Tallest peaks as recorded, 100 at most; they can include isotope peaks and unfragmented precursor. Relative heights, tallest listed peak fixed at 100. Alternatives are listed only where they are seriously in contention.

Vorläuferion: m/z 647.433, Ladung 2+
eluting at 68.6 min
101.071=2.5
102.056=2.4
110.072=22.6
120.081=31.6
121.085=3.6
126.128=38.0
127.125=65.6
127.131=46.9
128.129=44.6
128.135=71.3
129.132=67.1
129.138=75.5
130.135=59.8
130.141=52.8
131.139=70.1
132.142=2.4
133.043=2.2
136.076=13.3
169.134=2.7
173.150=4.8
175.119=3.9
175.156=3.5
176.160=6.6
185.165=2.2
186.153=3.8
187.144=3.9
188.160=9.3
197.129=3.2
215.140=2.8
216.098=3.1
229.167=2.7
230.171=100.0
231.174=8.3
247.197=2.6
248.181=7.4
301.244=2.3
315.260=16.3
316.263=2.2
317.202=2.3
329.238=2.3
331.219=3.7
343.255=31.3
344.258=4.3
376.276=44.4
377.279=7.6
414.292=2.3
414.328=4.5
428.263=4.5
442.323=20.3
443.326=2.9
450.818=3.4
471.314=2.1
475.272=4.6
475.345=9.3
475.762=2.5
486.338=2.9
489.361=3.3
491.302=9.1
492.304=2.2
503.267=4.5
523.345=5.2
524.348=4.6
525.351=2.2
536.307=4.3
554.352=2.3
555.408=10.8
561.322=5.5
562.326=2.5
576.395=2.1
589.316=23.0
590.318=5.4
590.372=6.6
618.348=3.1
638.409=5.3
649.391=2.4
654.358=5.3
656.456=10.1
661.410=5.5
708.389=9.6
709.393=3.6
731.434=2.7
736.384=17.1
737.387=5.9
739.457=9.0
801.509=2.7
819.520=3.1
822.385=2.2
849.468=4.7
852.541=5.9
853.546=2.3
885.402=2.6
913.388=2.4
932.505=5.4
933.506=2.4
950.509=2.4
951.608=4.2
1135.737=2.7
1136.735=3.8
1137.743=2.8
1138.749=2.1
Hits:
#1 [TMT6plex]-LVLTYVK[TMT6plex] | 99%
Elemental formula: C57[13C]8H110N10[15N]2O14
Theoretical neutral mass: 1292.8474 Da
Protein's organism: Mus musculus
Fragment annotation:
376.276,y1 +K[TMT6plex]
475.345,y2 +V
638.409,y3 +Y
739.457,y4 +T
852.541,y5 +L
951.608,y6 +V
343.255,b1 +[TMT6plex]-L
442.323,b2 +V
555.408,b3 +L
656.456,b4 +T
819.520,b5 +Y
801.509,b5-H2O
315.260,a1
414.328,a2
136.076,imm(Y)
230.171,cleaved tag
126.128,reporter ion
127.125,reporter ion
127.131,reporter ion
128.129,reporter ion
128.135,reporter ion
129.132,reporter ion
129.138,reporter ion
130.135,reporter ion
130.141,reporter ion
131.139,reporter ion
132.142,reporter ion iso1
231.174,cleaved tag iso1
316.263,a1 iso1
344.258,b1 iso1
377.279,y1 iso1
443.326,b2 iso1
853.546,y5 iso1

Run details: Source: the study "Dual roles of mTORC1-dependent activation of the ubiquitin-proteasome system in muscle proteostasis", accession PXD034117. Derived from Mus musculus. Sample conditions: material: skeletal muscle. Digestion was done with trypsin. The data come from Q Exactive HF.